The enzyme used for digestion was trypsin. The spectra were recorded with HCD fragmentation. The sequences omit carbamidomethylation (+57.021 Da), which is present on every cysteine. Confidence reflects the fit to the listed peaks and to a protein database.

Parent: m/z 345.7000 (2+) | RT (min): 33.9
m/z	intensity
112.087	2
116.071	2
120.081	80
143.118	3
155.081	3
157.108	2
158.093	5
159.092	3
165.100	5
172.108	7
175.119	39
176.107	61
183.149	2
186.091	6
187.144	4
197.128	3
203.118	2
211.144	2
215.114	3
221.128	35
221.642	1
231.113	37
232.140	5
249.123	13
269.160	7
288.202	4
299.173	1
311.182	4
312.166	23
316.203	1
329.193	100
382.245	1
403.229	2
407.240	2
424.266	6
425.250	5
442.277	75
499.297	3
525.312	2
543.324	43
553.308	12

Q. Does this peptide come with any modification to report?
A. No modifications to list.

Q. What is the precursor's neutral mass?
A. Applying (m/z − 1.00728) × 2 yields 689.385 Da.

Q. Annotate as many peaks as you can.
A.
175.119 y1
232.140 y2
329.193 y3
442.277 y4
221.642 y4++
543.324 y5
249.123 b2
157.108 y1-H2O
158.093 y1-NH3
215.114 y2-NH3
311.182 y3-H2O
312.166 y3-NH3
424.266 y4-H2O
425.250 y4-NH3
525.312 y5-H2O
231.113 b2-H2O
221.128 a2
155.081 int(PG)
183.149 int(LP-CO)
211.144 int(LP)
112.087 imm R-NH3
120.081 imm F

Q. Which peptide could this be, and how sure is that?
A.
#1 FTLPGR (near certain)

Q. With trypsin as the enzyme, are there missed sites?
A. Zero.

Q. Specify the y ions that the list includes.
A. y1, y2, y3, y4 and y5.

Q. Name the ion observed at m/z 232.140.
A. For m/z 232.140, the assignment is y2: the last 2 residues (GR), charge 1+.

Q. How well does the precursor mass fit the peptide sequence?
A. Calculated m/z: 345.7003; error: -0.9 ppm.